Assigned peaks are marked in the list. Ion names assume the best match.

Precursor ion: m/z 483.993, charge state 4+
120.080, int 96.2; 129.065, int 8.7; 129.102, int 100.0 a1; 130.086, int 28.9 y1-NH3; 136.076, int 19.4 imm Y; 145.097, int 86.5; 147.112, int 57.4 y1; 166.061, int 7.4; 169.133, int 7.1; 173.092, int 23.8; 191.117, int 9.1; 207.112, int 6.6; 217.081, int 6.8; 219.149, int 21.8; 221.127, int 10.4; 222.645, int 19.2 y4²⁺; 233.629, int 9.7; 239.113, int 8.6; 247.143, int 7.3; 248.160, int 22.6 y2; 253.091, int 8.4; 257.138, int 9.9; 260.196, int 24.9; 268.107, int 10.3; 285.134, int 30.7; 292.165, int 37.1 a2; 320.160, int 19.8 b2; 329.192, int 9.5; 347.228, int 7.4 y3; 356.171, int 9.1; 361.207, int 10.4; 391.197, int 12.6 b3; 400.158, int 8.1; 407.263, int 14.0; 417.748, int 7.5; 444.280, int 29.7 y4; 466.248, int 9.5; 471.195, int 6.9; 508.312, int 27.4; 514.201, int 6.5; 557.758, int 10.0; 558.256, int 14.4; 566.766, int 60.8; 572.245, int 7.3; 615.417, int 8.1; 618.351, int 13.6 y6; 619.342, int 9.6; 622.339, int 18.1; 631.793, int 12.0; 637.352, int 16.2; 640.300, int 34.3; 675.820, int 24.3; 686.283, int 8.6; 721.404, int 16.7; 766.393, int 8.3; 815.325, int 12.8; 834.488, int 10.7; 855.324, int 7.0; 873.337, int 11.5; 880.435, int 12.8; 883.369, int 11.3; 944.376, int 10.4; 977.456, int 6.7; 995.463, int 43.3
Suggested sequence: (cam)-VYAC(cam)EVTHQGLSSPVTK
Certainty: 40%
Also possible: something unlisted - 60%

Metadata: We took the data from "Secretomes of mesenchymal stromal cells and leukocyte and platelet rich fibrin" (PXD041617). The sample is from Homo sapiens. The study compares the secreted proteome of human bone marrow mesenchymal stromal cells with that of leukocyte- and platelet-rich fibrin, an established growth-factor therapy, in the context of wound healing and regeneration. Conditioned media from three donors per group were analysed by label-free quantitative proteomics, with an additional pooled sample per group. Sample details: material: L-PRF conditioned medium; extract: conditioned medium, 3 kDa ultrafiltration. The protease used was trypsin. The fragmentation method was HCD, and the measurements were made on LTQ Orbitrap Elite.